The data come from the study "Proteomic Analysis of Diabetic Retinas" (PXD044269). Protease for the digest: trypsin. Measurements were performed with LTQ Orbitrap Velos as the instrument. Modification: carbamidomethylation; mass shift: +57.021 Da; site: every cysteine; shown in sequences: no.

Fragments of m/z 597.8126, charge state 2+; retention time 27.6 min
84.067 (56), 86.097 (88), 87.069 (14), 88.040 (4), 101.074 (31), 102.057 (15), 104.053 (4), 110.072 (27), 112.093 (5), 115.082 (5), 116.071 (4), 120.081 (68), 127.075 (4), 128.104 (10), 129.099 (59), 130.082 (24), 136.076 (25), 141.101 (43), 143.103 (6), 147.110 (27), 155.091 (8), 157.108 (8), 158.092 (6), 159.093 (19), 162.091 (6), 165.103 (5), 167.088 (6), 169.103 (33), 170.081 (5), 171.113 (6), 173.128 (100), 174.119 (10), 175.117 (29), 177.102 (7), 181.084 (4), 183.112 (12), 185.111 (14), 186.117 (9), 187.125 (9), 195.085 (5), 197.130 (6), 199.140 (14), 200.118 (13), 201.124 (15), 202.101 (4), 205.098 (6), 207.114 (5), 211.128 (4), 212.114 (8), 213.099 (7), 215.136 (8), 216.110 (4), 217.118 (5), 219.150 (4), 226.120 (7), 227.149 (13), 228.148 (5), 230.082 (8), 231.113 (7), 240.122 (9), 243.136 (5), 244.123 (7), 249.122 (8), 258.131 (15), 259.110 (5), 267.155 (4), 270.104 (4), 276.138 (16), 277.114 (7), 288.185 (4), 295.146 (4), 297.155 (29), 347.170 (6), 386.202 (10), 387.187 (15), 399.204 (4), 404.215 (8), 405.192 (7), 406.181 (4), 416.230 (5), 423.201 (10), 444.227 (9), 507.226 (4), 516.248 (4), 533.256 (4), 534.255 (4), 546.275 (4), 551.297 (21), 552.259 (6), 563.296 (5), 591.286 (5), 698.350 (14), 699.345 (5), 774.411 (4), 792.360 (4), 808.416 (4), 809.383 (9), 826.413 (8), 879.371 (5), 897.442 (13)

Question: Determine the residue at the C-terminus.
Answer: Lysine, written K.

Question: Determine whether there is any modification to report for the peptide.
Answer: Nope.

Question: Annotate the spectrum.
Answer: 86.097 = imm L/I, 120.081 = imm F, 147.110 = y1, 173.128 = a2, 183.112 = b2-H2O, 201.124 = b2, 297.155 = internal PAQ, 347.170 = internal AQF, 386.202 = y3-H2O, 387.187 = y3-NH3, 404.215 = y3, 405.192 = y6-NH3^2, 423.201 = internal QFF, 444.227 = internal PAQF, 534.255 = y4-NH3, 698.350 = y5, 809.383 = y6-NH3, 826.413 = y6, 897.442 = y7

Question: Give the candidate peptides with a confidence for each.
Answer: SIPAQFFQEK
Chance of being right: 0.99

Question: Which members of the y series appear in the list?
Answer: y1, y3, y5, y6 and y7.